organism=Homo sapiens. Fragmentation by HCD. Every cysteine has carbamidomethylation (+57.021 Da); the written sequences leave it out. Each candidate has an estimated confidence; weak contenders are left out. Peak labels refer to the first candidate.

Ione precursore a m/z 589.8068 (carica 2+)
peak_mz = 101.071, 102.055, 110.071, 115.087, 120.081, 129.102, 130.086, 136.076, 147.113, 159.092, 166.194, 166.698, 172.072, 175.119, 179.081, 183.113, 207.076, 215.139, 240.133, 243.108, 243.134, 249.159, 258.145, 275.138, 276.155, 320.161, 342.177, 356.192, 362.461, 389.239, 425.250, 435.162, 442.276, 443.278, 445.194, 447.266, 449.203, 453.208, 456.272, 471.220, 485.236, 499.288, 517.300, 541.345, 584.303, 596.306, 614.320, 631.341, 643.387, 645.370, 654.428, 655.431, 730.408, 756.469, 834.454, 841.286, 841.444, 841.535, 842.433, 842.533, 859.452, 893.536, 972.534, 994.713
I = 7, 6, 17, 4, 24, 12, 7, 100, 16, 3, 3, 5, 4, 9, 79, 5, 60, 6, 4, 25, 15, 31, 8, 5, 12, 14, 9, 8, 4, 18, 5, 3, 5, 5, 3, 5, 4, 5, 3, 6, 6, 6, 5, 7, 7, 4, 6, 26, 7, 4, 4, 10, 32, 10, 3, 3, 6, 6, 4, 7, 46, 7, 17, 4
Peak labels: {"147.11": "y(1) +K", "276.16": "y(2) +E", "389.24": "y(3) +L", "517.30": "y(4) +Q", "631.34": "y(5) +N", "730.41": "y(6) +V", "859.45": "y(7) +E", "972.53": "y(8) +L", "207.08": "b(1) +[+43.0058]-Y", "320.16": "b(2) +L", "449.20": "b(3) +E", "129.10": "y(1)-H2O", "130.09": "y(1)-NH3", "258.15": "y(2)-H2O", "499.29": "y(4)-H2O", "614.32": "y(5)-NH3", "841.44": "y(7)-H2O", "842.43": "y(7)-NH3", "179.08": "a(1)", "215.14": "internal LE-CO", "243.11": "internal NQ", "243.13": "internal LE", "342.18": "internal VNQ", "356.19": "internal NQL", "471.22": "internal EVNQ", "485.24": "internal NQLE", "101.07": "Imm-Q", "102.06": "Imm-E", "136.08": "Imm-Y"}
Call: [+43.0058]-YLEVNQLEK (0.99)
Calculated mass: 1177.5979 Da
Intensity explained: 71%
Bond coverage: 8 of 8
From protein: Lumican (LUM, P51884)
Neutral mass: 1177.599 Da